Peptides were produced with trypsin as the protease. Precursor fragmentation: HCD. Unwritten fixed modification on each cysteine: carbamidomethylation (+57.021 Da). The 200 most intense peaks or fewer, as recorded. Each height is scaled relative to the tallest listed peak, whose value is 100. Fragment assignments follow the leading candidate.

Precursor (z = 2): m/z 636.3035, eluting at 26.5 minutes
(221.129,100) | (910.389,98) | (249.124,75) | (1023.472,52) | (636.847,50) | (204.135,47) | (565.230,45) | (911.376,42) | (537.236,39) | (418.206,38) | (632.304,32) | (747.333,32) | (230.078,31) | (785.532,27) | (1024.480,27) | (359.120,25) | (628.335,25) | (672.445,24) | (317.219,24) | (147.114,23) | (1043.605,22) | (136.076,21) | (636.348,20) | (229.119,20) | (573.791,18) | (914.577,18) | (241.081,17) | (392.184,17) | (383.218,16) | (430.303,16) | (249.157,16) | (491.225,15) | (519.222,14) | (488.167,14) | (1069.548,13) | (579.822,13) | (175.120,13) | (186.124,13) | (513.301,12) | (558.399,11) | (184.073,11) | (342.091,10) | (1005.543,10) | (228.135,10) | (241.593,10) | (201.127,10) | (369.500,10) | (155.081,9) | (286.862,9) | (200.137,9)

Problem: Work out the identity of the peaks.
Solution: 175.120 is y1, 418.206 is y4, 632.304 is y6, 747.333 is y7, 910.389 is y8, 1023.472 is y9, 249.124 is b2, 221.129 is a2, 230.078 is int(DGG), 359.120 is int(DGGE), 392.184 is int(IYD), 136.076 is Y immonium, 1024.480 is y9 isotope

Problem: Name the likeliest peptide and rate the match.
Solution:
* TFIYDVDGGER (prob. 0.99)

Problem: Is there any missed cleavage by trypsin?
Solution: The peptide contains none.

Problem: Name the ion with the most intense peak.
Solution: The ion at m/z 221.129 is a2, corresponding to the first 2 residues (TF), charge 1+, minus CO.